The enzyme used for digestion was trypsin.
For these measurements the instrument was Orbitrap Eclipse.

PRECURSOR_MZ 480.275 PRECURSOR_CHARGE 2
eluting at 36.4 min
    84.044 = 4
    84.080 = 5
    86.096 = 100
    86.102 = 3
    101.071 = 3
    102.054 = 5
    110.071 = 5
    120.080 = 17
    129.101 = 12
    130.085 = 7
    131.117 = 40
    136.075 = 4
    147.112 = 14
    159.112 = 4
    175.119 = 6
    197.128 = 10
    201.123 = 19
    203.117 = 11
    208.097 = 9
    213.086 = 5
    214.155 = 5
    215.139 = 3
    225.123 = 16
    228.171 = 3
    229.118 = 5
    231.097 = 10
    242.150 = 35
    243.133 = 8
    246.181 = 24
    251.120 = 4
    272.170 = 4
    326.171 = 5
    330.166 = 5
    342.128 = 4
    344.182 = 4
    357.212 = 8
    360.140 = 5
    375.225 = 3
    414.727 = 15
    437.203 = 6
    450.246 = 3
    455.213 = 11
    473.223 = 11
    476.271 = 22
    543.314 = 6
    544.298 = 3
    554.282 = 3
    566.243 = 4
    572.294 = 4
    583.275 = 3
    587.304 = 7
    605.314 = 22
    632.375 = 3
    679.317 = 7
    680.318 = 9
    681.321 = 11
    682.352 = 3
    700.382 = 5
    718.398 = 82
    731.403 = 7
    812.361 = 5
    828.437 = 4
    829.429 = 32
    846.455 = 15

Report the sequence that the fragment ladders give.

Precursor neutral mass is 958.535 Da (m/z 480.275, charge state 2+).

Reading the y ions from the C-terminus, with water plus a proton (19.018) as the start:
y1 147.112: +128.094 = K
y2 246.181: +99.069 = V
y3 375.225: +129.044 = E
y4 476.271: +101.046 = T
y5 605.314: +129.043 = E
y6 718.398: +113.084 = L/I
y7 846.455: +128.057 = Q
The whole peptide (MH+) lies 113.09 above the last y ion, matching L/I

Record: peptide LQLETEVK, matched; mass 958.534 Da, calculated. Note that the steps do not separate L from I.

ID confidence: 99%
Peak identities: L/I immonium = 86.096; y6 = 718.398; b2 = 242.150; y7-NH3 = 829.429; y2 = 246.181; y4 = 476.271; y5 = 605.314; internal-EV-CO = 201.123; b2-NH3 = 225.123; y7 = 846.455; y7-H2O++ = 414.727; y1 = 147.112; y1-H2O = 129.101; internal-LETE = 473.223; internal-ET = 231.097; internal-LE = 243.133; y3-H2O = 357.212; y5-H2O = 587.304; y1-NH3 = 130.085; K-NH3 immonium = 84.080; internal-EV = 229.118; internal-ET-H2O = 213.086; internal-TEV = 330.166; E immonium = 102.054; internal-LET-H2O = 326.171; y6-H2O = 700.382; a2 = 214.155; internal-ETE = 360.140; E-H2O immonium = 84.044; internal-LET = 344.182; internal-ETE-H2O = 342.128; y2-H2O = 228.171; y3 = 375.225; Q immonium = 101.071; internal-LE-CO = 215.139